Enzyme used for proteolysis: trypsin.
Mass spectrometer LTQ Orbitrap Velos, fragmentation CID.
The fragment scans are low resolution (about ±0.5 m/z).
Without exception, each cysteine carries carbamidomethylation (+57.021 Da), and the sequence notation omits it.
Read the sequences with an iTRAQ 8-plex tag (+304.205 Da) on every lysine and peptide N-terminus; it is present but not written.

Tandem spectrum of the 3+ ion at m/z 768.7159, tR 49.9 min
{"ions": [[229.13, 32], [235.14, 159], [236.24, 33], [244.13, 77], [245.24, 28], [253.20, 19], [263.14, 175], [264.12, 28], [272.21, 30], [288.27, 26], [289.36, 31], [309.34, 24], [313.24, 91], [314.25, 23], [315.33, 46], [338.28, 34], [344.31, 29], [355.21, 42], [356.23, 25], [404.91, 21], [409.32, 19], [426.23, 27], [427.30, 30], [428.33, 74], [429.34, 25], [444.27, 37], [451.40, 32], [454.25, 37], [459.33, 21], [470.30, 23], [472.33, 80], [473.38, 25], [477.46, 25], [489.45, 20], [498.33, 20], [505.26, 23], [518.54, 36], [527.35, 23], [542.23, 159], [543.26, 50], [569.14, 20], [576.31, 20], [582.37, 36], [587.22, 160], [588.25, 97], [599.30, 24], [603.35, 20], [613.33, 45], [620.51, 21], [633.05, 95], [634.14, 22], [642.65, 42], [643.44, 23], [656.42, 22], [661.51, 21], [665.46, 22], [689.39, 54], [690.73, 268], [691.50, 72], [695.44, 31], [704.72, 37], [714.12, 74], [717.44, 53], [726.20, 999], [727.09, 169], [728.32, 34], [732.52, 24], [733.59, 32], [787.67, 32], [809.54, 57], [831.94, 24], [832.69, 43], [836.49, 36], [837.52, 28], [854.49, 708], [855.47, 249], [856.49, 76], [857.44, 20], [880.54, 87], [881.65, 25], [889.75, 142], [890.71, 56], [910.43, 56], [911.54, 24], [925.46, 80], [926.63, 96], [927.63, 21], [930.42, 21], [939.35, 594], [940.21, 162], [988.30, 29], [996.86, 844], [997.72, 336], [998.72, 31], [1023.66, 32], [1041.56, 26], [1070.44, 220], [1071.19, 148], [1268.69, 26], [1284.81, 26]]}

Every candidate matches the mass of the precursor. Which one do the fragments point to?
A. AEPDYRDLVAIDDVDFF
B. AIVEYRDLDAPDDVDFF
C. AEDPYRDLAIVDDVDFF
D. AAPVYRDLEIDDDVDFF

It's B: AIVEYRDLDAPDDVDFF.

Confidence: 99%
Fragment annotation: 313.24 [y2], 428.33 [y3], 429.34 [y3+i], 472.33 [b2-NH3], 473.38 [b2-NH3+i], 489.45 [b2], 527.35 [y4], 633.05 [b8^2], 690.73 [b9^2], 726.20 [b10^2], 854.49 [y7], 855.47 [y7+i], 880.54 [b5], 881.65 [b5+i], 889.75 [b13^2], 925.46 [y8], 939.35 [b14^2], 996.86 [b15^2], 1070.44 [b16^2], 1268.69 [y11]